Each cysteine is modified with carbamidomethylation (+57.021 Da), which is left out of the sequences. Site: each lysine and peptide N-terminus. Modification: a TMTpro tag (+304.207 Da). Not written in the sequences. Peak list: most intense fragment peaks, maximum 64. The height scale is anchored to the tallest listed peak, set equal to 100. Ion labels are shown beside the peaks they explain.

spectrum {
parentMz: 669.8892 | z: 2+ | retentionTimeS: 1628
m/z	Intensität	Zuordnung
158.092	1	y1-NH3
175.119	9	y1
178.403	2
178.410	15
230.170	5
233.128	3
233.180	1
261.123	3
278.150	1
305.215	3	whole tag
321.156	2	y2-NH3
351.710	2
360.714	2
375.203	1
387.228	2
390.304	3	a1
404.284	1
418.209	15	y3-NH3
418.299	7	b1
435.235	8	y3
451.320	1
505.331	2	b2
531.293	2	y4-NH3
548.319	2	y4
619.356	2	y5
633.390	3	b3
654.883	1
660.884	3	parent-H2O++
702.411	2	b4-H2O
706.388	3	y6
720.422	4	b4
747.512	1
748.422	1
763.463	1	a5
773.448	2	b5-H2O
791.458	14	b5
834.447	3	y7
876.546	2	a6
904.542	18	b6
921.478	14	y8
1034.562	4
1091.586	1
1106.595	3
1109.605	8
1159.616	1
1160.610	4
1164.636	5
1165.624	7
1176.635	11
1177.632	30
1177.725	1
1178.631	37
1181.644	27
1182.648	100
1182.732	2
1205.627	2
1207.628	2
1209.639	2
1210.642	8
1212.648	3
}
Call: LSQSALPYR, 99%
Modified residues: only the fixed ones; Protein: Small ribosomal subunit protein uS15 (RPS13, P62277); Residues: 11-19; Taxon: Homo sapiens; Peptide ends: one end was not made by the enzyme; Order not fixed by the main ion series: P7-Y8

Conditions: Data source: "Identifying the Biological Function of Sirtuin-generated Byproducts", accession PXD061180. Sample organism: Homo sapiens. HCT116 NP-40 lysates treated 30 min with 1 mM metabolite or water, heated 48-58 °C, soluble fraction pooled, SP3 trypsin/LysC digestion, TMTpro labelling, basic RP fractionation (12 fractions), nanoLC-MS/MS on Orbitrap Fusion Lumos, HCD MS2. Experimental condition: strain: HCT116; material: cell lysate; extract: soluble fraction after 48-58 °C heat gradient; multiplexed treatments: water control, O-acetyl-ADP-ribose, ADP-ribose, nicotinamide, NAD, AMP (1 mM each). Proteins were cut into peptides with trypsin. These are HCD spectra acquired on Orbitrap Fusion Lumos.